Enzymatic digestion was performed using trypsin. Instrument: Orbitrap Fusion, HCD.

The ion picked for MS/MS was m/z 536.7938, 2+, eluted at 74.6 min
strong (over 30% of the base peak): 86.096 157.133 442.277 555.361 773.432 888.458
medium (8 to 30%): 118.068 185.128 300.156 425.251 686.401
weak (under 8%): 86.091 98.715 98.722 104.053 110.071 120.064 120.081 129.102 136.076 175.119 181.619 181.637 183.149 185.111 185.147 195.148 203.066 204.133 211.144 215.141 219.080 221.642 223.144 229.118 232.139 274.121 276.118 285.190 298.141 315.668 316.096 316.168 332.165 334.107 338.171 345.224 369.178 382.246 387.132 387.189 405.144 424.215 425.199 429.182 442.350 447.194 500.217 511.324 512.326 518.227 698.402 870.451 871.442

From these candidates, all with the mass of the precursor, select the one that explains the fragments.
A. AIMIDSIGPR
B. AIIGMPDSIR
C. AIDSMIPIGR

The answer is C, AIDSMIPIGR.

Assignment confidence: 99%
Fragment assignments:
mz,ion
86.096,immonium L/I
104.053,immonium M
157.133,a2
175.119,y1
183.149,int IP-CO
185.128,b2
203.066,int DS
211.144,int IP
219.080,int SM
229.118,int ID
232.139,y2
300.156,b3
316.096,int DSM-H2O
332.165,int SMI
334.107,int DSM
345.224,y3
369.178,b4-H2O
387.189,b4
425.251,y4-NH3
442.277,y4
447.194,int IDSM
500.217,b5-H2O
518.227,b5
555.361,y5
686.401,y6
773.432,y7
870.451,y8-H2O
871.442,y8-NH3
888.458,y8